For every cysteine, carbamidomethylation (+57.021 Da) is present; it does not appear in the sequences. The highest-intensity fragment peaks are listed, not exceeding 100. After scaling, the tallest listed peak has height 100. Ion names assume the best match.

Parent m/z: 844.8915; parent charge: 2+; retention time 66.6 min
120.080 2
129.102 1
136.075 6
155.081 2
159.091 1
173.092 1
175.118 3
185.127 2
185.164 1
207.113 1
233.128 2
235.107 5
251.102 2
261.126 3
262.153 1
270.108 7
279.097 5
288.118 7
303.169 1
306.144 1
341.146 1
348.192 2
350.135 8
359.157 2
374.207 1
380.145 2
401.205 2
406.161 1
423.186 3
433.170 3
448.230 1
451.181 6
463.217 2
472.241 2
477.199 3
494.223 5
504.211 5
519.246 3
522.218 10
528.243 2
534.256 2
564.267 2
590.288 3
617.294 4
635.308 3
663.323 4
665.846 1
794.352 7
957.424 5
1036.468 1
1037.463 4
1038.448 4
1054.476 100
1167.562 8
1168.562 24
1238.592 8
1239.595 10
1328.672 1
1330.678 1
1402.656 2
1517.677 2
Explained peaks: 175.12 = y1 +R | 262.15 = y2 +S | 448.23 = y3 +W | 663.32 = y5 +SQ | 794.35 = y6 +M | 957.42 = y7 +Y | 1054.48 = y8 +P | 1167.56 = y9 +L | 1238.59 = y10 +A | 173.09 = b2 +AT | 288.12 = b3 +D | 451.18 = b4 +Y | 522.22 = b5 +A | 635.31 = b6 +L | 1036.47 = y8-H2O | 1037.46 = y8-NH3 | 155.08 = b2-H2O | 270.11 = b3-H2O | 433.17 = b4-H2O | 504.21 = b5-H2O | 617.29 = b6-H2O | 423.19 = a4 | 494.22 = a5 | 185.13 = internal AL | 207.11 = internal YA-CO | 233.13 = internal PY-CO | 235.11 = internal YA | 251.10 = internal DY-CO | 261.13 = internal PY | 279.10 = internal DY | 348.19 = internal YAL | 350.14 = internal DYA | 374.21 = internal LPY | 380.15 = internal TDY | 463.22 = internal DYAL | 136.08 = imm. Y | 159.09 = imm. W | 1239.60 = y10 13C
Ranking:
  ATDYALPYMSQWSR | almost certain, 99%
Modified residues: none
Chemical formula: C76H109N19O23S
Calculated monoisotopic mass: 1687.7664 Da
Protein match: Uncharacterized protein (SMACR_00751, A0A8S8ZXP0)
Observed mass: 1687.768 Da
Stretches of unproven order: A1-T2, S10-Q11

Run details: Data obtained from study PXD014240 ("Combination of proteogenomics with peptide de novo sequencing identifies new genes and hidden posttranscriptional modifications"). The sample was taken from Sordaria macrospora. The sample: strain: R19027 (wild type); genotype: wild type; genome: PRJNA391581; material: mycelium; time: 7 days; medium: BMM liquid medium; method: trypsin digestion, pH 8. Digested with trypsin.